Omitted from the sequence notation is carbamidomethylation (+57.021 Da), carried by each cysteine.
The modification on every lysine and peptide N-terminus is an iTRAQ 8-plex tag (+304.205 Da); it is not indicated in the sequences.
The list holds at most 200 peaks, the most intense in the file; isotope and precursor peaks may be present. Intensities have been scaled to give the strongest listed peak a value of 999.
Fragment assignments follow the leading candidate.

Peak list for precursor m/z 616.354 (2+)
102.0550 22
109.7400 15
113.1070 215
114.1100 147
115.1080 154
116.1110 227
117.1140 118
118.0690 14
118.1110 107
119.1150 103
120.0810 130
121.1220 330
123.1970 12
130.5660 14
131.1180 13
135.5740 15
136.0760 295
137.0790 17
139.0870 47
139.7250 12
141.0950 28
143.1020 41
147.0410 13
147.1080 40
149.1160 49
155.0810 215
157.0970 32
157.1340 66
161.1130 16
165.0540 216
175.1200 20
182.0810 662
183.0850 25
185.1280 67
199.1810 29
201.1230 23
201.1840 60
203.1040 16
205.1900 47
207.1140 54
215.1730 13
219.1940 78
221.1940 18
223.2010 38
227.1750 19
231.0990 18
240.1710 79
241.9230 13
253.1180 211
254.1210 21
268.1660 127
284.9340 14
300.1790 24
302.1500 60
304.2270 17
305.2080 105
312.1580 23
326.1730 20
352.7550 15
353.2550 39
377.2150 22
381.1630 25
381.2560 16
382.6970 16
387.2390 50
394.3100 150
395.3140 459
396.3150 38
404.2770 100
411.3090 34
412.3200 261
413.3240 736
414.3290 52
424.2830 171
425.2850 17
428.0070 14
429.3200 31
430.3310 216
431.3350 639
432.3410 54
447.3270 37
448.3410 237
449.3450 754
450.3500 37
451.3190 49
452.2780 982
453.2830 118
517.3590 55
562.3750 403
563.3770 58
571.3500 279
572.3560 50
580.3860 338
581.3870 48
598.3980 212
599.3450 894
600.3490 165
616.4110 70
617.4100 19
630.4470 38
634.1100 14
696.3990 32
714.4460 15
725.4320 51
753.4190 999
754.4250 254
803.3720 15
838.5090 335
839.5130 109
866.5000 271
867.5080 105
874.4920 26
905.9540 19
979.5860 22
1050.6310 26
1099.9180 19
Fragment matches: tag reporter 113.1070, tag reporter 114.1100, tag reporter 115.1080, tag reporter 116.1110, tag reporter 117.1140, tag reporter 118.1110, tag reporter 119.1150, tag reporter 121.1220, immonium Y 136.0760, immonium Y M+1 137.0790, y1 182.0810, y1 M+1 183.0850, y2 253.1180, y2 M+1 254.1210, int. PGL 268.1660, int. FPG 302.1500, tag ion 305.2080, a1 424.2830, a1 M+1 425.2850, b1 452.2780, b1 M+1 453.2830, a2 571.3500, a2 M+1 572.3560, b2 599.3450, b2 M+1 600.3490, b3 696.3990, b4 753.4190, b4 M+1 754.4250, a5 838.5090, a5 M+1 839.5130, b5 866.5000, b5 M+1 867.5080, b6 979.5860, b7 1050.6310
Peptide candidates:
1. FFPGLIAY, confident
Mods: only the fixed ones | Elemental formula: C56[13C]7H90N11[15N]O13 | Calculated monoisotopic mass: 1230.6956 Da | Explained intensity: 52% | Bond coverage: 7 of 7 | Precursor neutral mass: 1230.693 Da

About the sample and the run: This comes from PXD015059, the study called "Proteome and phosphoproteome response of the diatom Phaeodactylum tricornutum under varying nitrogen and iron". Sampled organism(s): Phaeodactylum tricornutum. Sample details: material: cells. enzyme=trypsin. MS instrument: LTQ Orbitrap Velos.